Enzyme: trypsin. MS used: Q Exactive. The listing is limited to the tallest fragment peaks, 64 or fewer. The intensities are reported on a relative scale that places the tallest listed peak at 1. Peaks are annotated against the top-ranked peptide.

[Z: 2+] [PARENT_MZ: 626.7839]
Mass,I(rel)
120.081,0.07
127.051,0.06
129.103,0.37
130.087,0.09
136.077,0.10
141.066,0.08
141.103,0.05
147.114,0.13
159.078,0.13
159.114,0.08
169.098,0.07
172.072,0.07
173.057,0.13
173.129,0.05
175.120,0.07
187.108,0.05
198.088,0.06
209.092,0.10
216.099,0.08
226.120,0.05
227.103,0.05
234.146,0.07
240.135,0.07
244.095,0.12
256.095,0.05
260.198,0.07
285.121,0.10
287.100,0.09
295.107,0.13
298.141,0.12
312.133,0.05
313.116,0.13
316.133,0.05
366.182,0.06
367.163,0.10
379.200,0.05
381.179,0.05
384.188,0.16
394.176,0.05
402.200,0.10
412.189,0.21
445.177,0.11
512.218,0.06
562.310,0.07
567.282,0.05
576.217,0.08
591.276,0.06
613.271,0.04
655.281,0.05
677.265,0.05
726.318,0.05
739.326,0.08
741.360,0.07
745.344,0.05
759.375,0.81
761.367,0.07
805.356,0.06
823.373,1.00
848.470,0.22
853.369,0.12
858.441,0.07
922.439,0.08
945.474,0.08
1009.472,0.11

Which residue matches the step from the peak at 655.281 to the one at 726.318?
The separation is 71.037, consistent with alanine (A) at residue mass 71.037.

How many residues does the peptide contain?
Residues: 12.

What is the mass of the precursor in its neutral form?
First m/z − 1.00728, then × 2: 1251.553 Da.

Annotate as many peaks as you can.
147.114 → y1
379.200 → y3
655.281 → y5
726.318 → y6
823.373 → y7
412.189 → y7++
922.439 → y8
1009.472 → y9
173.057 → b2
244.095 → b3
129.103 → y1-H2O
130.087 → y1-NH3
759.375 → y7-CH4SO
805.356 → y7-H2O
858.441 → y8-CH4SO
945.474 → y9-CH4SO
313.116 → b4-H2O
216.099 → a3
316.133 → int(PAM[+15.9949])
445.177 → int(PAM[+15.9949]E)
576.217 → int(PAM[+15.9949]EM)
677.265 → int(PAM[+15.9949]EMT)

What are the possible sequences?
GN[+0.9840]ASVPAM[+15.9949]EMTK (confidence 0.90) / GN[+0.9840]ASVPAMEM[+15.9949]TK (confidence 0.10)
The fragments leave the site open.

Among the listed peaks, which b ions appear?
b2 and b3.

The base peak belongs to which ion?
m/z 823.373 represents y7, namely the last 7 residues (PAMEMTK), charge 1+.

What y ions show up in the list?
y1, y3, y5, y6, y7, y8 and y9.